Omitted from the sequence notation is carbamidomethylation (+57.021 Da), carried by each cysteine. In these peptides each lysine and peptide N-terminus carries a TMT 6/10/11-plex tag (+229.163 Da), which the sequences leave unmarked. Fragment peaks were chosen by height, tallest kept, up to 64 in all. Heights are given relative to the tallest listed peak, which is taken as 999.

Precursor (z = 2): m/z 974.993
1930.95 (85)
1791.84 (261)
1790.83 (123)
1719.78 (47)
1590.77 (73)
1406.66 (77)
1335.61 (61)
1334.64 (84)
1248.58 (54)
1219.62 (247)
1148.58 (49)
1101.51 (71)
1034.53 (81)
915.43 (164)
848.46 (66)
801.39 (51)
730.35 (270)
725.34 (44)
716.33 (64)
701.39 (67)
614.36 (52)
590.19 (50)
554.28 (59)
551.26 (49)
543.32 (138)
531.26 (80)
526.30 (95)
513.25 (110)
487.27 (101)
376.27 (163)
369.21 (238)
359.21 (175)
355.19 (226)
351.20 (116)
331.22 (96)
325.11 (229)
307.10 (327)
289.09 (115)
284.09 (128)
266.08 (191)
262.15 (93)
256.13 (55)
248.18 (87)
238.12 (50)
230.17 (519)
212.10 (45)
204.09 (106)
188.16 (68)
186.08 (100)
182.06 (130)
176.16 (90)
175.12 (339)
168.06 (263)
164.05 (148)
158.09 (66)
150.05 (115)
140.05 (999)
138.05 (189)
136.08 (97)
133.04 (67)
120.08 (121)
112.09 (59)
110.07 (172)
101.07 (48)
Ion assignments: y1 +R 175.12; y5 543.32; y6 +A 614.36; y7 +S 701.39; y7++ 351.20; y8 +F 848.46; y9 +W 1034.53; y10 +N 1148.58; y11 +A 1219.62; y12 +D 1334.64; b1 +E 359.21; b2 +Q 487.27; b4 +QD 730.35; b5 +A 801.39; b6 +N 915.43; b7 +W 1101.51; b8 +F 1248.58; b9 +S 1335.61; b10 +A 1406.66; y1-NH3 158.09; y5-NH3 526.30; a1 331.22; int. SAP-H2O 238.12; int. SAP 256.13; immonium Q 101.07; immonium R-NH3 112.09; immonium F 120.08; intact tag 230.17
Possible identities: {"EQQDANWFSAPSALR": "99%"}
Share of listed intensity explained: 38%
Cleavages seen: 11 of 14
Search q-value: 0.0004
From protein: Serine/threonine-protein phosphatase 2A regulatory subunit B'' subunit gamma (NEMVEDRAFT_v1g161077, A7RNX9)
Protein positions: 264-278
Stretches of unproven order: P11-L14

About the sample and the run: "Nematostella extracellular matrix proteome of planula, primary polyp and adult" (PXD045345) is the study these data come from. The specimen is from Nematostella vectensis. Conditions of this sample: material: decellularized mesoglea (extracellular matrix). Protease for the digest: trypsin. Acquisition was done on Q Exactive.